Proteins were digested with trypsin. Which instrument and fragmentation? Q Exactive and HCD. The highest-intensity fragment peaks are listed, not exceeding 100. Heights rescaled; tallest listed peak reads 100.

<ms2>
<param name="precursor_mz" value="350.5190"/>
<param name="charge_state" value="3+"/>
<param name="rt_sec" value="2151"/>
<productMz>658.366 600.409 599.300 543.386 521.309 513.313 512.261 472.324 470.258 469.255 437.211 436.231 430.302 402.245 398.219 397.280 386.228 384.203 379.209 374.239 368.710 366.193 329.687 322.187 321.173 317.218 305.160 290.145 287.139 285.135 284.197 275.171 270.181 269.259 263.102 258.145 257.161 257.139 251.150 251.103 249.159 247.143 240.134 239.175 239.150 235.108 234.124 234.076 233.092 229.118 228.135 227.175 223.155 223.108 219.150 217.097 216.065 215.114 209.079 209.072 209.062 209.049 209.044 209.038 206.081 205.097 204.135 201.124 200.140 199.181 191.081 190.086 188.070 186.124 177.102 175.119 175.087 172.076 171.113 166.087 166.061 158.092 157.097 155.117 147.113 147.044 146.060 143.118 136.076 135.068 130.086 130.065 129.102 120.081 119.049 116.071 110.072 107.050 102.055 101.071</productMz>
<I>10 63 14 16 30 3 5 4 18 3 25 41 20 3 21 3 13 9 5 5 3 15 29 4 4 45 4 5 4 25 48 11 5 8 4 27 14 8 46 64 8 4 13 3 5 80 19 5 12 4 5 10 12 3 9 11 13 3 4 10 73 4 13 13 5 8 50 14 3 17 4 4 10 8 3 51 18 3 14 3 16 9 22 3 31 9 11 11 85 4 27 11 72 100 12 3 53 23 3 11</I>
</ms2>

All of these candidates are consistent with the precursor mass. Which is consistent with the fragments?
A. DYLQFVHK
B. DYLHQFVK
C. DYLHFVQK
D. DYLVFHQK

C
Counting the matched b and y ions gives 4 for A, 5 for B, 7 for C and 5 for D.

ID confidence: 99%
Peaks accounted for:
* 120.08 = Imm-F
* 136.08 = Imm-Y
* 129.10 = y1-H2O
* 251.10 = a2
* 110.07 = Imm-H
* 147.11 = y1
* 521.31 = y4
* 329.69 = y5^2
* 130.09 = y1-NH3
* 258.15 = y2-NH3
* 398.22 = internal LHF
* 257.16 = y2-H2O
* 386.23 = y6^2
* 275.17 = y2
* 101.07 = Imm-Q
* 658.37 = y5
* 384.20 = internal HFV
* 374.24 = y3
* 512.26 = internal HFVQ
* 321.17 = y5-NH3^2